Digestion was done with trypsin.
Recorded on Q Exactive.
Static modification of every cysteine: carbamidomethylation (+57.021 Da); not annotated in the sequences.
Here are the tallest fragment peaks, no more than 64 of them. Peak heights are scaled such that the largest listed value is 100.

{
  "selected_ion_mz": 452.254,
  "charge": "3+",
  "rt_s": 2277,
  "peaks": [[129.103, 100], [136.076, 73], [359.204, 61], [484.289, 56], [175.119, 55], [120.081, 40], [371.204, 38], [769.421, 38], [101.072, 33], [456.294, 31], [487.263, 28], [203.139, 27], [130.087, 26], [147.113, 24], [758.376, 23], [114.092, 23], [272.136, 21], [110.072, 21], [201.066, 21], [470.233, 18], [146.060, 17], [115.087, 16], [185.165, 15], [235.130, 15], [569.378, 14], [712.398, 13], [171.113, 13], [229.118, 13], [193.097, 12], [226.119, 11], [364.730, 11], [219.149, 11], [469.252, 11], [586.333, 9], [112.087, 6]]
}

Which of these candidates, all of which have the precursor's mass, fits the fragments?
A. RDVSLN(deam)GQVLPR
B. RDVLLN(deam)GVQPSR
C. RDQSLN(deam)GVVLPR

Selected: B, RDVLLN(deam)GVQPSR.

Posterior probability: 0.99
Peak assignments: 359.204 y3+ | 484.289 b4+ | 175.119 y1+ | 371.204 b3+ | 769.421 b7+ | 101.072 Imm-Q | 456.294 a4+ | 487.263 y4+ | 758.376 y7+ | 272.136 b2+ | 470.233 y4-NH3+ | 235.130 y4-H2O++ | 712.398 b6+ | 229.118 int LN(deam) | 226.119 int QP | 469.252 y4-H2O+ | 586.333 y5+ | 112.087 Imm-R-NH3